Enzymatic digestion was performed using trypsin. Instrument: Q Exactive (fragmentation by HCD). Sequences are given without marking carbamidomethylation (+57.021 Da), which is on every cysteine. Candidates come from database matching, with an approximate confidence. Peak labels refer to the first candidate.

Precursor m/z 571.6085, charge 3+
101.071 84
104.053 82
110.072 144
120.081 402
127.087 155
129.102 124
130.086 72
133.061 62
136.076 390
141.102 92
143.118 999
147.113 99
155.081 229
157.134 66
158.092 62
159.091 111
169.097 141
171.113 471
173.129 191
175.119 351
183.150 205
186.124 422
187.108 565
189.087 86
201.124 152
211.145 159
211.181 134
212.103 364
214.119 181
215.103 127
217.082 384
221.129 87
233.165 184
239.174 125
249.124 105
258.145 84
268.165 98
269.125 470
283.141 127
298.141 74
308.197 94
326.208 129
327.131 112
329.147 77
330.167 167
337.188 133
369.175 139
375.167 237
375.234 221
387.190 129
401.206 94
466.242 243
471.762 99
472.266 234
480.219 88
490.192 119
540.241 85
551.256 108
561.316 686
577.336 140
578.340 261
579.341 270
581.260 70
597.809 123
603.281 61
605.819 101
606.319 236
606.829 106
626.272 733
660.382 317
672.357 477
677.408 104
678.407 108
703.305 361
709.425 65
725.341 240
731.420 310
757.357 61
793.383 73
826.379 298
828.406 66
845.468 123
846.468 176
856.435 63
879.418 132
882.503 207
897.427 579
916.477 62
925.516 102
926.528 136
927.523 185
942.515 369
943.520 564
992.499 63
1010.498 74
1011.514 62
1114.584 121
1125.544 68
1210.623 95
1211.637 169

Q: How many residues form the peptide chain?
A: Peptide length = 15 residues.

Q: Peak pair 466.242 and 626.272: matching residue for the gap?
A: A residue mass of 160.031, that of cysteine (C) with carbamidomethylation, matches the observed gap of 160.030.

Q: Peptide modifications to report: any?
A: No.

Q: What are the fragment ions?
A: y1 = 175.119; y4 = 466.242; y5 = 626.272; y6 = 725.341; y8 = 897.427; b2 = 214.119; b3 = 329.147; b5 = 540.241; b6 = 703.305; y1-NH3 = 158.092; y8-H2O = 879.418; y9-H2O = 992.499; a2 = 186.124; DPN internal = 327.131; PNY internal = 375.167; DPNY internal = 490.192; immonium F = 120.081; immonium Y = 136.076

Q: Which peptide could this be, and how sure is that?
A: NVDPNYIATVCGSFR
Assignment confidence: confident

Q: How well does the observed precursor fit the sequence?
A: The mass error is +2.8 ppm, as the calculated m/z is 571.6069.

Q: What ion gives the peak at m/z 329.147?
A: The m/z 329.147 peak is b3, meaning the first 3 residues (NVD), charge 1+.

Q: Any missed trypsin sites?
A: Count: 0.